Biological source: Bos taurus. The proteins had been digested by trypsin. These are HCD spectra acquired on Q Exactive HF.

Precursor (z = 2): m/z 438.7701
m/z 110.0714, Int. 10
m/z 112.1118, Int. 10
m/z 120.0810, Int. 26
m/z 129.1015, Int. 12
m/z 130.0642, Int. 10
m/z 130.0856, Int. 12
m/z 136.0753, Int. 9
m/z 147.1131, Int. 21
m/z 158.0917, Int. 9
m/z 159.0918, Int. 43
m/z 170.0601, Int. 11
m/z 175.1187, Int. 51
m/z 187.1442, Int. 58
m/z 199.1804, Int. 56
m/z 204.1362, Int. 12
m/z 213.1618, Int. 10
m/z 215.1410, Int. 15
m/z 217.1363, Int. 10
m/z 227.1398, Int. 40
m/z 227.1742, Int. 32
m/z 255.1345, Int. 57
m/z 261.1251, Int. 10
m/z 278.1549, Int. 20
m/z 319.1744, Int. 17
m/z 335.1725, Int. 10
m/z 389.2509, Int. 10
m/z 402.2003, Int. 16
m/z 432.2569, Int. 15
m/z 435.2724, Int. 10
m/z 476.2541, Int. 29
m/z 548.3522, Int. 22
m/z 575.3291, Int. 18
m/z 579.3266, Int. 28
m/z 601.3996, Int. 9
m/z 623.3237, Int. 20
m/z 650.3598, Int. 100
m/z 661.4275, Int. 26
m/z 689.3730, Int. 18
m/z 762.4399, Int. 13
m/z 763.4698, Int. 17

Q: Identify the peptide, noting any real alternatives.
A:
- LLAFLGSR, 99%

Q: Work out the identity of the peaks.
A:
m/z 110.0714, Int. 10 none
m/z 112.1118, Int. 10 none
m/z 120.0810, Int. 26 imm F
m/z 129.1015, Int. 12 none
m/z 130.0642, Int. 10 none
m/z 130.0856, Int. 12 none
m/z 136.0753, Int. 9 none
m/z 147.1131, Int. 21 none
m/z 158.0917, Int. 9 y1-NH3+
m/z 159.0918, Int. 43 none
m/z 170.0601, Int. 11 none
m/z 175.1187, Int. 51 y1+
m/z 187.1442, Int. 58 none
m/z 199.1804, Int. 56 a2+
m/z 204.1362, Int. 12 none
m/z 213.1618, Int. 10 none
m/z 215.1410, Int. 15 none
m/z 217.1363, Int. 10 none
m/z 227.1398, Int. 40 none
m/z 227.1742, Int. 32 b2+
m/z 255.1345, Int. 57 none
m/z 261.1251, Int. 10 none
m/z 278.1549, Int. 20 none
m/z 319.1744, Int. 17 y3+
m/z 335.1725, Int. 10 none
m/z 389.2509, Int. 10 none
m/z 402.2003, Int. 16 none
m/z 432.2569, Int. 15 y4+
m/z 435.2724, Int. 10 none
m/z 476.2541, Int. 29 none
m/z 548.3522, Int. 22 none
m/z 575.3291, Int. 18 none
m/z 579.3266, Int. 28 y5+
m/z 601.3996, Int. 9 none
m/z 623.3237, Int. 20 none
m/z 650.3598, Int. 100 y6+
m/z 661.4275, Int. 26 none
m/z 689.3730, Int. 18 none
m/z 762.4399, Int. 13 none
m/z 763.4698, Int. 17 none

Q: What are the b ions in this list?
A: b2.

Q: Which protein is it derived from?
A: Collagen alpha-3(VI) chain (COL6A3, E1BB91), residues 2663 to 2670.